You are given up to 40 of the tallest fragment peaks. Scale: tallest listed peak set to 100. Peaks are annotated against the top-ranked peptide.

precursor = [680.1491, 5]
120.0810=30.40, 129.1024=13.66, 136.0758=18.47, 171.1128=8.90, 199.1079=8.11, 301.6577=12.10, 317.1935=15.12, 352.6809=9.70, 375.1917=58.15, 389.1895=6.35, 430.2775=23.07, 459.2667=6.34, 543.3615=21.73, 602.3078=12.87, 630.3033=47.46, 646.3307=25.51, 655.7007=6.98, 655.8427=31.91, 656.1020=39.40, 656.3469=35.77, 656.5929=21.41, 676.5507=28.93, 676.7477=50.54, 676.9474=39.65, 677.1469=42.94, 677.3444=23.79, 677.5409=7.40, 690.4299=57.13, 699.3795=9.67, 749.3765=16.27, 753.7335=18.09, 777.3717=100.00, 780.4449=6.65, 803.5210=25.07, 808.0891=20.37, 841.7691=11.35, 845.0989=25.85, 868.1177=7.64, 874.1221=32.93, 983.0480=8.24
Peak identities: 317.1935 (y3), 430.2775 (y4), 543.3615 (y5), 690.4299 (y6), 803.5210 (y7), 780.4449 (y13 2+), 983.0480 (y16 2+), 655.7007 (y16 3+), 699.3795 (y17 3+), 753.7335 (y18 3+), 808.0891 (y19 3+), 841.7691 (y20 3+), 874.1221 (y21 3+), 630.3033 (b6), 777.3717 (b7), 389.1895 (b7 2+), 602.3078 (a6), 749.3765 (a7), 676.5507 (precursor-H2O 5+), 676.7477 (precursor-NH3 5+), 171.1128 (int GL), 199.1079 (int PT), 120.0810 (Imm-F), 136.0758 (Imm-Y), 676.9474 (precursor-NH3 5+ iso1), 677.1469 (precursor-NH3 5+ iso2), 677.3444 (precursor-NH3 5+ iso3)
Proposed sequence: GMDRGLFPTYYMYLEKEENQKIFLLAAR - strong, 90%
Share of listed intensity explained: 70%
Cleavages seen: 13 of 27
Protein match: Tubby-related protein 3 (TULP3, O75386)
Residues: 212-239

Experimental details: The sample originates from Homo sapiens. enzyme=trypsin. The fragments were produced by HCD.